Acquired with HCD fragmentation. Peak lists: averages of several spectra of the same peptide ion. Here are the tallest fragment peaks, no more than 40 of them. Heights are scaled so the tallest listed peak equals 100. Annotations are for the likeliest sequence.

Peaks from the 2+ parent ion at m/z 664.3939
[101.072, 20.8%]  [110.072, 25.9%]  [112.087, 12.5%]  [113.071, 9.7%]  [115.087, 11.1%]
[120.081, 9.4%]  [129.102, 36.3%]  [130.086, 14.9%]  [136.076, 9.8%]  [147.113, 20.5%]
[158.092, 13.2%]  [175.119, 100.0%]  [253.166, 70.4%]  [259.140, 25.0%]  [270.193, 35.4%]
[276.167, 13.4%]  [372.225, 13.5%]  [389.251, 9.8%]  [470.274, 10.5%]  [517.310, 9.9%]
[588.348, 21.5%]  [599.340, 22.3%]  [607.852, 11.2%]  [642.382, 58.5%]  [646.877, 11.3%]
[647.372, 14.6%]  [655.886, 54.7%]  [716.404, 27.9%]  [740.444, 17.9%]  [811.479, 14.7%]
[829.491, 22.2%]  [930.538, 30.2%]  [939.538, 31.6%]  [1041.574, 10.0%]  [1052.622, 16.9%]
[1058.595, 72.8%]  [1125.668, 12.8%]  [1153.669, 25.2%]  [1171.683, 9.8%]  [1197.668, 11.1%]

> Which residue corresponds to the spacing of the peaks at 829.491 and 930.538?
Measured gap 101.047 versus residue mass 101.048: a match to threonine (T).

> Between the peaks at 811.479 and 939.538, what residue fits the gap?
The distance between the peaks is 128.059, which fits the residue mass of glutamine (Q), 128.059.

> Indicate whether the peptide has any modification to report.
No, none to report.

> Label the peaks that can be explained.
175.119 -> y1+ +R, 276.167 -> y2+ +T, 389.251 -> y3+ +L, 517.310 -> y4+ +Q, 588.348 -> y5+ +A, 716.404 -> y6+ +Q, 829.491 -> y7+ +L, 930.538 -> y8+ +T, 1058.595 -> y9+ +Q, 607.852 -> y10++ +R, 270.193 -> b2+ +IR, 740.444 -> b6+, 811.479 -> b7+ +A, 939.538 -> b8+ +Q, 470.274 -> b8++, 1052.622 -> b9+ +L, 1153.669 -> b10+ +T, 158.092 -> y1-NH3+, 259.140 -> y2-NH3+, 372.225 -> y3-NH3+, 1041.574 -> y9-NH3+, 1197.668 -> y10-NH3+, 599.340 -> y10-NH3++, 253.166 -> b2-NH3+, 1125.668 -> a10+, 655.886 -> parent-NH3++, 101.072 -> imm. Q, 112.087 -> imm. R-NH3

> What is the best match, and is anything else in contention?
IRQTLQAQLTR 99%

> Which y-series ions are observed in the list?
y1, y2, y3, y4, y5, y6, y7, y8, y9 and y10.